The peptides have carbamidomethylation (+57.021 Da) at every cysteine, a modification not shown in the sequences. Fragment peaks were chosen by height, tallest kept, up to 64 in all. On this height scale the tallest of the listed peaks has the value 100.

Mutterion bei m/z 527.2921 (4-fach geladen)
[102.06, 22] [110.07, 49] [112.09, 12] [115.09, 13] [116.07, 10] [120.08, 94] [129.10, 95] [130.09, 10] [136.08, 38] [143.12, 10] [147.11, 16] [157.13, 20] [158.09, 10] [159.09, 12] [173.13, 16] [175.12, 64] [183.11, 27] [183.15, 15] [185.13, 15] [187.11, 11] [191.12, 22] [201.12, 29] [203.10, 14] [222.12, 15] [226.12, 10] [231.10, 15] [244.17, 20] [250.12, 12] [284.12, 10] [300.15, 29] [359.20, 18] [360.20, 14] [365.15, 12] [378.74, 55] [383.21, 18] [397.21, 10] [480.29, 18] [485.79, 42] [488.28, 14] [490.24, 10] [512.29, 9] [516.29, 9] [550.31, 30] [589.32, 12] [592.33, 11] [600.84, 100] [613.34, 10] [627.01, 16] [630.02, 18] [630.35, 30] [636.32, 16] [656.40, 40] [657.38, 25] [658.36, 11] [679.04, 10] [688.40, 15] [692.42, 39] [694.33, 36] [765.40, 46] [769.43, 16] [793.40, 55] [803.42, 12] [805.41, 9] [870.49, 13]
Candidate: AFDRFGVITEVDIKRPSR - 99%
Explained intensity: 46%; Bonds covered: 11 of 17; Protein match: RNA-binding protein 15 (RBM15, Q96T37); Measured neutral mass: 2105.139 Da
Peak labels:
- 102.06: imm. E
- 112.09: imm. R-17
- 120.08: imm. F
- 158.09: y1-17
- 175.12: y1
- 191.12: a2
- 359.20: y3
- 378.74: y6(2+)
- 397.21: b7(2+)
- 485.79: y8(2+)
- 490.24: b4
- 550.31: y9(2+)
- 600.84: y10(2+)
- 630.02: y16(3+)
- 630.35: y16(3+) iso1
- 657.38: y11(2+)
- 679.04: y17(3+)
- 694.33: b6
- 765.40: a7
- 793.40: b7

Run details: The sample was sourced from Homo sapiens. Recorded for this sample: material: primary fibroblasts; treatment: untreated control; extract: nuclear protein fraction; method: LC-MS/MS Q Exactive, data-dependent, label-free. Digestion was done with trypsin. The data were collected using HCD fragmentation.